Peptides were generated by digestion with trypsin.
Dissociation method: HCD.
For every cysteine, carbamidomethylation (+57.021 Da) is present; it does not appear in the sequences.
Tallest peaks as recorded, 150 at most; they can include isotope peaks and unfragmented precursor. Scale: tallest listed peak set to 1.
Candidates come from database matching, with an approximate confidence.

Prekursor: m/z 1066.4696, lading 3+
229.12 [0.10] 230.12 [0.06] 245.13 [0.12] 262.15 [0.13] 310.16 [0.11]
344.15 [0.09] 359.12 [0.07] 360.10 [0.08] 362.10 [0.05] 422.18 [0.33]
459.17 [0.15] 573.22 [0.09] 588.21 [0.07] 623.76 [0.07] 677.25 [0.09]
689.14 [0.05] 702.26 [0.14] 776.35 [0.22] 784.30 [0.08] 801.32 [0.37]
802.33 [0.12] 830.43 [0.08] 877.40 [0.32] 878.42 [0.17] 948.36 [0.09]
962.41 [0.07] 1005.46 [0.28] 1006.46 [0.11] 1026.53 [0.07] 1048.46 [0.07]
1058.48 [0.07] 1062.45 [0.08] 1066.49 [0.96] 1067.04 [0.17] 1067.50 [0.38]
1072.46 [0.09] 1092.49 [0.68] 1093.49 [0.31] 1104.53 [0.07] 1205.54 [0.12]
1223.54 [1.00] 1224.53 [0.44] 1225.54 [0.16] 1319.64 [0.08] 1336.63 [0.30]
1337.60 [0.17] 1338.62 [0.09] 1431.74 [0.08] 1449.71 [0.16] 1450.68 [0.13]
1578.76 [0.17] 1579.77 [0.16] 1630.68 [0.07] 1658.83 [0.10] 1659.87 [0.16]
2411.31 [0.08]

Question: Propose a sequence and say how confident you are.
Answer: DLDDENVGDVSMDDVELIMSQTK(+226.08)CSR
How sure: strong

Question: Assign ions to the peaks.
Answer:
229.12 → b2
245.13 → IM internal
262.15 → y2
344.15 → b3
359.12 → DEN internal
360.10 → DDE internal
362.10 → MDD internal
422.18 → y3
459.17 → b4
588.21 → b5
702.26 → b6
776.35 → y4
784.30 → b7-17
801.32 → b7
802.33 → b7 isotope
877.40 → y5
1005.46 → y6
1006.46 → y6 isotope
1072.46 → b10
1092.49 → y7
1093.49 → y7 isotope
1205.54 → y8-18
1223.54 → y8
1224.53 → y8 isotope
1225.54 → y8 2nd isotope
1336.63 → y9
1449.71 → y10
1578.76 → y11
1579.77 → y11 isotope

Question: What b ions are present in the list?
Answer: b2, b3, b4, b5, b6, b7 and b10.

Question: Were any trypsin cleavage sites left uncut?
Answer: Missed cleavages: none.

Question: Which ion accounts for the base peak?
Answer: The m/z 1223.54 peak is y8, meaning the last 8 residues (MSQTKCSR), charge 1+.

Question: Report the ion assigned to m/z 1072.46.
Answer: m/z 1072.46 = b10; the first 10 residues (DLDDENVGDV), charge 1+.